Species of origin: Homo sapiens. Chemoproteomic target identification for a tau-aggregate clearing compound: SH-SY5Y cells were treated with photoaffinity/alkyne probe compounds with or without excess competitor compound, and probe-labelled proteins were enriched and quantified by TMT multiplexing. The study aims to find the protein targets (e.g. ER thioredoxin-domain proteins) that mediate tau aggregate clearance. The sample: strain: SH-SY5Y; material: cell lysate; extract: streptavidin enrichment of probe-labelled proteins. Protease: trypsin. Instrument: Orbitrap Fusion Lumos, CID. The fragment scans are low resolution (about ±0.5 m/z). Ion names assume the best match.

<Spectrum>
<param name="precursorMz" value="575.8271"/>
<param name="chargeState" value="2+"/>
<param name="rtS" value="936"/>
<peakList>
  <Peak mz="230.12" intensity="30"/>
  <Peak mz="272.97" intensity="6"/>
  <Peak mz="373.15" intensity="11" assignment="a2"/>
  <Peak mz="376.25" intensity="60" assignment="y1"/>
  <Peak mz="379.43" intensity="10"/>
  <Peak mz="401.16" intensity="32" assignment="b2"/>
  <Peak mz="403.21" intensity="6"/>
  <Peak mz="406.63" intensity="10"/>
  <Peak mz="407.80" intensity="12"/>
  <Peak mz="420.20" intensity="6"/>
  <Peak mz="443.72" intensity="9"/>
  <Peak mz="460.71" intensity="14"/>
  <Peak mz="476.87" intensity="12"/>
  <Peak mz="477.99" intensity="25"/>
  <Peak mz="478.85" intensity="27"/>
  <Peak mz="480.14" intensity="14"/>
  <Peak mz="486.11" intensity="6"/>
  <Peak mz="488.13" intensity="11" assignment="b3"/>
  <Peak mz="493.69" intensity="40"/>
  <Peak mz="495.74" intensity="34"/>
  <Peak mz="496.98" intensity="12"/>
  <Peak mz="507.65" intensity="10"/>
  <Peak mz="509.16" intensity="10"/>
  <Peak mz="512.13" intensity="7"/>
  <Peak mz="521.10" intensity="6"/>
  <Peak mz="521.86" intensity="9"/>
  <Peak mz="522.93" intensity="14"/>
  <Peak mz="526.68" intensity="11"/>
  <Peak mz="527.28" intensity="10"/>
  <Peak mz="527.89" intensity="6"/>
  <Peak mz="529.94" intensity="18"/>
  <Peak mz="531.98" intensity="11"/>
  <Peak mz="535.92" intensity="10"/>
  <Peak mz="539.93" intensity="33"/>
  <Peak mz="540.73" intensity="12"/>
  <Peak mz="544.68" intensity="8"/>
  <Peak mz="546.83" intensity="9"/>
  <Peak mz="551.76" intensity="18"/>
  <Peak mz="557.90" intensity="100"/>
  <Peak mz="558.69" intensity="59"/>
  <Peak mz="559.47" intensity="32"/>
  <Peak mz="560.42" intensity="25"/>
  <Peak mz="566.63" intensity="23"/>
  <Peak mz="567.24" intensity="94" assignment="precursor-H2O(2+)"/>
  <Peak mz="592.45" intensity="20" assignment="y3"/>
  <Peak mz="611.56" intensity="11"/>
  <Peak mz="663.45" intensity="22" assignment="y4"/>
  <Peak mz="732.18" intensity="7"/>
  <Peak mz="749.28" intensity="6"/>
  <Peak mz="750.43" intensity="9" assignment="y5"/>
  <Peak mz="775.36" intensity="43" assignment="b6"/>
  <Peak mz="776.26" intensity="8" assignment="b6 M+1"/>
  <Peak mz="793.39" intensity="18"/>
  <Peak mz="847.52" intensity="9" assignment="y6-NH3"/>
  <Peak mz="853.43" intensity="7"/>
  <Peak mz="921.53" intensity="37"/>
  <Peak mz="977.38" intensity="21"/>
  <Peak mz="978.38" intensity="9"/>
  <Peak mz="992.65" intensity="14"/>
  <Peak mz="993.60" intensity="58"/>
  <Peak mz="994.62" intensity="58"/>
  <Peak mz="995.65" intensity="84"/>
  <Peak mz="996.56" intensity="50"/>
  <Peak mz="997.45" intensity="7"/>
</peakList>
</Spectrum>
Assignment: [+229.1629]-GNSASEK[+229.1629]
How sure: medium, 80%
Measured neutral mass: 1149.640 Da